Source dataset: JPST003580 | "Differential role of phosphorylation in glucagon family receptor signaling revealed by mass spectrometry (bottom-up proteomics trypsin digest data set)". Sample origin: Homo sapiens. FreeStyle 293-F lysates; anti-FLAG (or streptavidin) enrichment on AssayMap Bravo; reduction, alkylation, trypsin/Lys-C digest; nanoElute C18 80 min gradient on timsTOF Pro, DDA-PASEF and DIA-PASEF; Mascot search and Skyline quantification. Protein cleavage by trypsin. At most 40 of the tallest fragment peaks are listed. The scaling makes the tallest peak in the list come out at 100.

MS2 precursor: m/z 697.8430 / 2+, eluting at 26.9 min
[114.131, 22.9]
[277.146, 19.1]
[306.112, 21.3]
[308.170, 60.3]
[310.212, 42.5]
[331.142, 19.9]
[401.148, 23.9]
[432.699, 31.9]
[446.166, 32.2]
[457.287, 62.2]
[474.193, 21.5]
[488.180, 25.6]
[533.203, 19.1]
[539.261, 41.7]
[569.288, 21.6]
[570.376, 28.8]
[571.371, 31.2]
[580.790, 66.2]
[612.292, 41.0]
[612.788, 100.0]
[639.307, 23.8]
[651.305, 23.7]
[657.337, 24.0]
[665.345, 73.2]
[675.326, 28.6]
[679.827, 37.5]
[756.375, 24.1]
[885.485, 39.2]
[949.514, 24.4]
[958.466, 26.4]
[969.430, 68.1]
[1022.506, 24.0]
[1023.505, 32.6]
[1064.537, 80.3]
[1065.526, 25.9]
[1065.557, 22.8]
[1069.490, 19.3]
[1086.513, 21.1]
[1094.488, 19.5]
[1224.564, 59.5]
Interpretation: [Carbamidomethyl]-LC[Carbamidomethyl]DSYEIRPGK
Assignment confidence: 0.80
Not ruled out: anything else, probability 0.20
Neutral mass: 1393.671 Da
Assignments: 612.788 y(10) 2+ | 1064.537 y(9) | 457.287 y(4) | 1224.564 y(10) | 446.166 b(3) | 570.376 y(5) | 949.514 y(8) | 331.142 b(2) | 1094.488 b(8) | 533.203 b(4)